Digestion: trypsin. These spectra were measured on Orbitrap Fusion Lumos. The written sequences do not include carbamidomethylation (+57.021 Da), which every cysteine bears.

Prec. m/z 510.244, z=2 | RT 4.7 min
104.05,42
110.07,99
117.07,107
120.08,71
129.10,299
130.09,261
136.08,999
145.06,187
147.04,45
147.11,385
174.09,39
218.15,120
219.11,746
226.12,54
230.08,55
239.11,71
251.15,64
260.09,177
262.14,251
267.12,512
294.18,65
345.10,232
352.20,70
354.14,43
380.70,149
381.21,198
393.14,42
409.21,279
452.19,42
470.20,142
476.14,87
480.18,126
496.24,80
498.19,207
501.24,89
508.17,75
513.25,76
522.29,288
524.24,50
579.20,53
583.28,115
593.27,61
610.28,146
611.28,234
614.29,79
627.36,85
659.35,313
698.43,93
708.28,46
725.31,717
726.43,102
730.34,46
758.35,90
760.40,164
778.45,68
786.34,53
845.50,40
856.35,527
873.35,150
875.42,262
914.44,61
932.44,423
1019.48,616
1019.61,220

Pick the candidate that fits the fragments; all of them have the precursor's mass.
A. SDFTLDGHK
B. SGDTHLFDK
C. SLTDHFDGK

Answer: B

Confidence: 0.99
Assignments: 147.11 [y1 +K]; 262.14 [y2 +D]; 409.21 [y3 +F]; 522.29 [y4 +L]; 659.35 [y5 +H]; 760.40 [y6 +T]; 380.70 [y6++]; 875.42 [y7 +D]; 932.44 [y8 +G]; 145.06 [b2 +SG]; 260.09 [b3 +D]; 498.19 [b5 +TH]; 611.28 [b6 +L]; 758.35 [b7 +F]; 129.10 [y1-H2O]; 130.09 [y1-NH3]; 914.44 [y8-H2O]; 480.18 [b5-H2O]; 593.27 [b6-H2O]; 117.07 [a2]; 470.20 [a5]; 583.28 [a6]; 501.24 [parent-H2O++]; 1019.48 [parent]; 352.20 [int(THL)]; 354.14 [int(DTH)]; 513.25 [int(HLFD)]; 110.07 [imm(H)]; 120.08 [imm(F)]
Likely interfering peptide: YMDNDYAK (2+, m/z 510.21): 218.15 [y2]; 381.21 [y3]; 496.24 [y4]; 610.28 [y5]; 725.31 [y6]; 856.35 [y7]